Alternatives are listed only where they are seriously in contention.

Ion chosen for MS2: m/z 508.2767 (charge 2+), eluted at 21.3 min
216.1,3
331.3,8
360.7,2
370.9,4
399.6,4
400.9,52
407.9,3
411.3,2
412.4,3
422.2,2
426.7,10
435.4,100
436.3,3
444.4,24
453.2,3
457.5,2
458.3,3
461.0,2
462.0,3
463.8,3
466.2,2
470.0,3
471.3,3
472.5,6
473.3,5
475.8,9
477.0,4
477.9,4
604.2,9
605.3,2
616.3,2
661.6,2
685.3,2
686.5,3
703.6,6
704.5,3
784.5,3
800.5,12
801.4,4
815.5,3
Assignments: [(604.2, "y5+"), (800.5, "y7+"), (400.9, "y7++"), (444.4, "y8++"), (216.1, "b3+"), (412.4, "b5+"), (471.3, "y4-H2O+"), (685.3, "y6-H2O+"), (686.5, "y6-NH3+"), (435.4, "y8-H2O++"), (605.3, "y5+ 13C"), (801.4, "y7+ 13C")]
Top hit: AGSPVDQTIK
Estimated probability: 0.80
Lower-ranked matches: none close

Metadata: In terms of species, the sample is from Arabidopsis thaliana. Co-immunoprecipitation study to identify binding partners of the Arabidopsis myosin receptor MRF7 and of its truncated form lacking the N-terminal DUF593 domain. Seedlings stably overexpressing GFP-MRF7 or GFP-ΔMRF7 and wild-type Col-0 seedlings were subjected to GFP-Trap pull-down, and the bound proteins were analysed by LC-MS with two repeats per line. Protease: trypsin. Instrument: LTQ Orbitrap Velos, CID. Expect fragment mass errors of up to 0.5 m/z.